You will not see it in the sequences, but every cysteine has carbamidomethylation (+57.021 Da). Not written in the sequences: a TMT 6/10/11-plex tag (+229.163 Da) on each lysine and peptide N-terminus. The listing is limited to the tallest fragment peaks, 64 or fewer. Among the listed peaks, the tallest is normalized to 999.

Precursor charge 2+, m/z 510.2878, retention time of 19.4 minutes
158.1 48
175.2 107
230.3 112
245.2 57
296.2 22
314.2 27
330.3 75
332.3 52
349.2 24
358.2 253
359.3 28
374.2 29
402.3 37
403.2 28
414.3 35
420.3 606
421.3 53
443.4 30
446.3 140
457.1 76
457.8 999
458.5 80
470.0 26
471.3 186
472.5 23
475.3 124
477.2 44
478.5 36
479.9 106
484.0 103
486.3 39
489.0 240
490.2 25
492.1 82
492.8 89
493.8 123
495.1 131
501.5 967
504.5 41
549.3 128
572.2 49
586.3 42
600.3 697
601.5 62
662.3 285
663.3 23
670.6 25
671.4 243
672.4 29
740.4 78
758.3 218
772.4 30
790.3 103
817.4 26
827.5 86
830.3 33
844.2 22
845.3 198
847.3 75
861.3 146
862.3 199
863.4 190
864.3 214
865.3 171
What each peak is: {"158.1": "y1-NH3", "175.2": "y1", "330.3": "a1", "349.2": "y3", "358.2": "b1", "359.3": "b1 isotope", "402.3": "y4-H2O", "420.3": "y4", "421.3": "y4 isotope", "443.4": "a2", "471.3": "b2", "472.5": "b2 isotope", "501.5": "precursor-H2O++", "549.3": "y5", "600.3": "b3", "662.3": "y6", "663.3": "y6 isotope", "671.4": "b4", "672.4": "b4 isotope", "740.4": "b5-H2O", "758.3": "b5", "827.5": "b6-H2O", "845.3": "b6"}
Peptide call: QIEASSR (near certain)
Modifications: only the fixed ones
Calculated mass: 1018.5610 Da
Error: +0.0 ppm
Share of listed intensity explained: 51%
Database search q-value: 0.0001
Protein: Melanoma-associated antigen D1 (Tro, Q6DIC6)
Organism: Mus musculus
Observed mass: 1018.561 Da

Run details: Species of origin: Mus musculus. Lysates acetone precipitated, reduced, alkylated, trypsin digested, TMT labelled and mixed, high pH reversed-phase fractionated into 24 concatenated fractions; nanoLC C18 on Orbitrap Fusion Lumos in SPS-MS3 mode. The enzyme used for digestion was trypsin. Note that fragmentation was by CID. MS2 resolution: low (0.5 m/z tolerance).